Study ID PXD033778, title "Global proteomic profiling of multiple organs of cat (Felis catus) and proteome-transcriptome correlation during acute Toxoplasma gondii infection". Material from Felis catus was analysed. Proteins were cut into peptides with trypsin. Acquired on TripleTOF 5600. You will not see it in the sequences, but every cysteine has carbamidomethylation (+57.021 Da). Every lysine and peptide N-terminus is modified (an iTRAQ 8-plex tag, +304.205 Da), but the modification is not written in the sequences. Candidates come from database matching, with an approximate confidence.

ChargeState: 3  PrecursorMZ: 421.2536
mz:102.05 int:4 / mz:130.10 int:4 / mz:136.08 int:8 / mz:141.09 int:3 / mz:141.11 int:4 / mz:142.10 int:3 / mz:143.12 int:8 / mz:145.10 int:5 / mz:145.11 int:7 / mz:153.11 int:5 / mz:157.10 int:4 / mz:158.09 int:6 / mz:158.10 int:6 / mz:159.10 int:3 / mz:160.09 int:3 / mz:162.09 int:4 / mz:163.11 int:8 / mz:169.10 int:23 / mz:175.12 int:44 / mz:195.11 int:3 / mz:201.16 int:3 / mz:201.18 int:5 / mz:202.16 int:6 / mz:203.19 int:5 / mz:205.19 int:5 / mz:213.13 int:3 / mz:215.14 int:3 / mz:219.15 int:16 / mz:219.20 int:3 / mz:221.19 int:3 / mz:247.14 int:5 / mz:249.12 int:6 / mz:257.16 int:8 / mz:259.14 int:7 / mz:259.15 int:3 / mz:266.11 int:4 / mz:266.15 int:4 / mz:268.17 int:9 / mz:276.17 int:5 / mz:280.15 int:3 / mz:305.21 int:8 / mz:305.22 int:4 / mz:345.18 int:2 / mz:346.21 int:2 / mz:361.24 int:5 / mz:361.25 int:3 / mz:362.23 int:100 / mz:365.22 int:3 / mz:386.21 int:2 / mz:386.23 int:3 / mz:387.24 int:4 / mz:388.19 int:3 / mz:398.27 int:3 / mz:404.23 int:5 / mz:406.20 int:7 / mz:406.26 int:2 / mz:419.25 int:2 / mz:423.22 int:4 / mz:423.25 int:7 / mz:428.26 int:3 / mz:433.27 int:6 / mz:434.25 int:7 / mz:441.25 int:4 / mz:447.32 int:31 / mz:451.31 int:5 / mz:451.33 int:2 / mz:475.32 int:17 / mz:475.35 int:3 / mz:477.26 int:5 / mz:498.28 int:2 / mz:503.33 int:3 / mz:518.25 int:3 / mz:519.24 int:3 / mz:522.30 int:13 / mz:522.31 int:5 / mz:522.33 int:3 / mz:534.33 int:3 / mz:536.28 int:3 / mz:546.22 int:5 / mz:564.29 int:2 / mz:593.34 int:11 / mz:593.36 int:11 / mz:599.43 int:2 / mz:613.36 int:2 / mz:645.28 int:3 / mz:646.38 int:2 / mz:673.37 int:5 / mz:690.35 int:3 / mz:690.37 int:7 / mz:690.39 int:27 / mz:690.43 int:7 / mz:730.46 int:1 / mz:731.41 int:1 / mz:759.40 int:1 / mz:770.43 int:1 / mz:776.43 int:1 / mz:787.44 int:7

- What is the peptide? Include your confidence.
  GIPPAVFTR, 99%

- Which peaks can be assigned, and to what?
  175.12 = y1+; 276.17 = y2+; 522.30 = y4+; 593.34 = y5+; 690.39 = y6+; 787.44 = y7+; 362.23 = b1+; 475.32 = b2+; 259.14 = y2-NH3+; 406.20 = y3-NH3+; 673.37 = y6-NH3+; 770.43 = y7-NH3+; 447.32 = a2+; 169.10 = internal PA; 195.11 = internal PP; 219.15 = internal VF-CO; 247.14 = internal VF; 268.17 = internal PAV; 365.22 = internal PPAV

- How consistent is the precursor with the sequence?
  Compared with the calculated m/z (421.2572), the error amounts to -8.5 ppm.

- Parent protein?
  Peptidase S1 domain-containing protein (CTSG, A0ABI7YBW5), residues 265 to 273.

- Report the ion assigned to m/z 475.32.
  The ion b2+ gives the peak at m/z 475.32; it corresponds to the first 2 residues (GI), charge 1+.

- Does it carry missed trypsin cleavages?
  Count: 0.